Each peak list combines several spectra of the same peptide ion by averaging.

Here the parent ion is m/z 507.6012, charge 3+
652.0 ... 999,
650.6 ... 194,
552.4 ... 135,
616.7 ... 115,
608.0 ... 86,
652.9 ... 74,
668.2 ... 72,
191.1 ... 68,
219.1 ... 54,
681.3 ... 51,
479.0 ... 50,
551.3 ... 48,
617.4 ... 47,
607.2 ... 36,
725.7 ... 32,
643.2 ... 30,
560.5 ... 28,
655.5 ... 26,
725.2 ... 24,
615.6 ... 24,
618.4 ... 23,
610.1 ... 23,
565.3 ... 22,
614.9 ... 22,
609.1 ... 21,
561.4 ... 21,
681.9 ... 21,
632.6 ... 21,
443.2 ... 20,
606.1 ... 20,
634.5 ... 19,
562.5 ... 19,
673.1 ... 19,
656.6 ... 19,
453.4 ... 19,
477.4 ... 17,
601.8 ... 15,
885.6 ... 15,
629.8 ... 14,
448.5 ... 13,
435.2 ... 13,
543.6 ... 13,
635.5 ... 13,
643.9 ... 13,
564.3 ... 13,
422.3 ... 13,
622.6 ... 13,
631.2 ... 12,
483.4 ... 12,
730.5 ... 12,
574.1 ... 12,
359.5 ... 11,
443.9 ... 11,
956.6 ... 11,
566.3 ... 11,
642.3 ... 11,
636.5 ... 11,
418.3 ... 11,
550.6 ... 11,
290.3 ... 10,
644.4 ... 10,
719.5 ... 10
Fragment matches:
- 191.1: a2
- 219.1: b2
- 479.0: b10²⁺
- 552.4: y10²⁺ or b11²⁺
- 565.3: y4
- 566.3: y4 isotope
- 616.7: b12²⁺
- 652.0: y12²⁺
Ranking:
- MSKAATVPVAFQDR, probability 90%
PTMs: none | Formula: C66H109N19O20S | Calculated mass: 1519.7817 Da | Explained intensity: 51% | Cleavages seen: 3 of 13

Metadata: The sample originates from Schizosaccharomyces pombe. Fragment ions were generated by CID. Fragment tolerance: 0.5 m/z.